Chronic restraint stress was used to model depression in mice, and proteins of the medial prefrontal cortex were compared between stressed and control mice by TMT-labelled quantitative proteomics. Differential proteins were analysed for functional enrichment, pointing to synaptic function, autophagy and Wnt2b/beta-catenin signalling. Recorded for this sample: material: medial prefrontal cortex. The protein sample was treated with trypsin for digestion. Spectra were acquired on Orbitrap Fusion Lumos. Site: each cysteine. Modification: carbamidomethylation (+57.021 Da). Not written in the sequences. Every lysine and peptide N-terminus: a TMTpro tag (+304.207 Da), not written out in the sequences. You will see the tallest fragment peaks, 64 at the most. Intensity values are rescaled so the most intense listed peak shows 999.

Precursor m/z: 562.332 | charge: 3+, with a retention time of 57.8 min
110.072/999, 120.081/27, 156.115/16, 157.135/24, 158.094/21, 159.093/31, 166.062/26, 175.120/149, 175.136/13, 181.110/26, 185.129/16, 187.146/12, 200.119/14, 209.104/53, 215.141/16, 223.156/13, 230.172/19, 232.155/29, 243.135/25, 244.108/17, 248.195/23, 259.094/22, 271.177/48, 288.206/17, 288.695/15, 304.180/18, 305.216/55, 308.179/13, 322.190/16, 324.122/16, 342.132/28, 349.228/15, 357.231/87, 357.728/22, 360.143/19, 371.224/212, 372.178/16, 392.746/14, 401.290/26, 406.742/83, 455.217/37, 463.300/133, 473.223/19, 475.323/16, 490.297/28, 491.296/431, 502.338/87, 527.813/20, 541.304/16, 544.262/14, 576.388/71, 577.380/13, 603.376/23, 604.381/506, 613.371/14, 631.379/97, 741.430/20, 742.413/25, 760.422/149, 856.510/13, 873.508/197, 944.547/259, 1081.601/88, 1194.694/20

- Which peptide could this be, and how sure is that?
  1. WIHALEETILR: high

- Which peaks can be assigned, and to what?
  175.120: y1 | 288.206: y2 | 401.290: y3 | 502.338: y4 | 631.379: y5 | 760.422: y6 | 873.508: y7 | 944.547: y8 | 1081.601: y9 | 541.304: y9^2 | 1194.694: y10 | 491.296: b1 | 604.381: b2 | 741.430: b3 | 371.224: b3^2 | 406.742: b4^2 | 527.813: b6^2 | 158.094: y1-17 | 271.177: y2-17 | 613.371: y5-18 | 742.413: y6-18 | 463.300: a1 | 576.388: a2 | 157.135: int AL-28 | 181.110: int HA-28 | 185.129: int AL | 187.146: int TI-28 | 209.104: int HA | 215.141: int TI | 243.135: int LE | 259.094: int EE | 322.190: int IHA | 342.132: int EET-18 | 360.143: int EET | 372.178: int LEE | 473.223: int LEET | 110.072: H immonium | 159.093: W immonium | 305.216: whole tag

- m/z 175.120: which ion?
  The annotation at m/z 175.120 is y1, which stands for the last residue (R), charge 1+.

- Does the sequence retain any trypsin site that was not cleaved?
  None present.

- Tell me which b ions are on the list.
  b1, b2, b3, b4 and b6.

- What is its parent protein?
  Oxysterol-binding protein-related protein 9 (Osbpl9, A2A8Z1), residues 90 to 100.